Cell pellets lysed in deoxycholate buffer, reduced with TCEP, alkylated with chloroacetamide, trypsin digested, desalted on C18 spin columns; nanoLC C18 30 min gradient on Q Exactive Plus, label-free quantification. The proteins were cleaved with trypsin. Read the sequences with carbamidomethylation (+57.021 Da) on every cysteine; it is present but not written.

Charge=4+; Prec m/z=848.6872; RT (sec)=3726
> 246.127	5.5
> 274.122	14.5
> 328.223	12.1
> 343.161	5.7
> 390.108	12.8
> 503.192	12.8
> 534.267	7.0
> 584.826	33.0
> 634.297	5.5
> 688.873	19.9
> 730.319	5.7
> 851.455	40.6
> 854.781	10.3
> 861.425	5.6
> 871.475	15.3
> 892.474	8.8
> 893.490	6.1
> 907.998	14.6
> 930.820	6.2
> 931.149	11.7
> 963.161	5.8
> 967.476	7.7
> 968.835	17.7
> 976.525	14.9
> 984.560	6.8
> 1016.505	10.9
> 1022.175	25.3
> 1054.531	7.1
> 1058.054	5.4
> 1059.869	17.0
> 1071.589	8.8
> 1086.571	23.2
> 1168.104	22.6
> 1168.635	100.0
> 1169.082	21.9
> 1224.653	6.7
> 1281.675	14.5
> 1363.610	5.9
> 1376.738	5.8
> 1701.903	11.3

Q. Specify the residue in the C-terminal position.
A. Arginine (R).

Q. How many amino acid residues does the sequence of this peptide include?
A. A total of 30 residues.

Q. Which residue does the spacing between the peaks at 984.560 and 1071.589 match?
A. Gap: 87.029 | Match: serine (S) | Residue mass: 87.032

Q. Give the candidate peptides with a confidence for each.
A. TLLCNDINLYGYHLPLDAHPSLGNNVQLAR (prob. 99%)

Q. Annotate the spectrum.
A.
y8	871.475
y9	984.560
y10	1071.589
y11	1168.635
y11 2+	584.826
y13	1376.738
y13 2+	688.873
y16	1701.903
y16 2+	851.455
y17 2+	907.998
y18 2+	976.525
y19 2+	1058.054
y20 2+	1086.571
y21 2+	1168.104
y22 2+	1224.653
y23 2+	1281.675
y23 3+	854.781
y24 3+	892.474
y25 3+	930.820
y26 3+	968.835
y27 3+	1022.175
y28 3+	1059.869
b3	328.223
internal-LC-CO	246.127
internal-LC	274.122
internal-NDI	343.161
internal-CND	390.108
internal-LCND	503.192
internal-PLDAH	534.267
y25 3+ iso1	931.149